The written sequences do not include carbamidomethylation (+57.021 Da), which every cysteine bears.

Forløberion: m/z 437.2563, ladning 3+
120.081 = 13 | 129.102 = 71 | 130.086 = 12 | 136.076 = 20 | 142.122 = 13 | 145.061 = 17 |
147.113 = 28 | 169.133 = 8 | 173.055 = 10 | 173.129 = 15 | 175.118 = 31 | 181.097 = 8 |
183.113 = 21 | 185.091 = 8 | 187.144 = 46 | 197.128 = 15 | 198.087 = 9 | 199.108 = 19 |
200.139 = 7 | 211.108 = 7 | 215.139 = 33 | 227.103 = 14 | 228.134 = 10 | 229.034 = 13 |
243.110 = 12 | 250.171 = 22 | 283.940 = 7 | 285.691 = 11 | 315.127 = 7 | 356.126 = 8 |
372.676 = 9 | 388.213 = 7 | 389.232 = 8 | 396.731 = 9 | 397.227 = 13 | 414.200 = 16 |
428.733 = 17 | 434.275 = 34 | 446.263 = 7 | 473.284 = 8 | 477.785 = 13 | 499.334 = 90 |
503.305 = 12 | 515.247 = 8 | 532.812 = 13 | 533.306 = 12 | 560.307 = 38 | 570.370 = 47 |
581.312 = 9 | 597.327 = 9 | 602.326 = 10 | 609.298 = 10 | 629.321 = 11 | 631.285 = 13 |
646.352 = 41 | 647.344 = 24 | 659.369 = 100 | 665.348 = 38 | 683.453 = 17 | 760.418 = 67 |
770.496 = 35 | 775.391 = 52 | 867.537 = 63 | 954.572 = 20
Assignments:
ion	m/z
y1 +R	175.12
y4 +PVK	499.33
y4²⁺	250.17
y5 +A	570.37
y5²⁺	285.69
y6 +L	683.45
y7 +S	770.50
y8 +P	867.54
y8²⁺	434.28
y9 +S	954.57
y9²⁺	477.79
b2 +LN	228.13
y10-H2O²⁺	532.81
y10-NH3²⁺	533.31
b2-NH3	211.11
b6-H2O	609.30
a2	200.14
Assignment: LNQSPSLAPVKR, probability 0.99
Modifications: none
Chemical formula: C57H100N18O17
Calculated monoisotopic mass: 1308.7514 Da
Bonds covered: 8 of 11
Stretches of unproven order: L1-N2, P9-K11

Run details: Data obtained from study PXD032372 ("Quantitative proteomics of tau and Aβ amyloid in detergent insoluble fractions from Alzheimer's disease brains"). The biological source of the sample is Homo sapiens. The sample: material: frontal cortex; clinical group: Alzheimer's disease. Protein digestion was performed with trypsin. The peptide ions were fragmented by HCD; the mass spectrometer was Orbitrap Eclipse.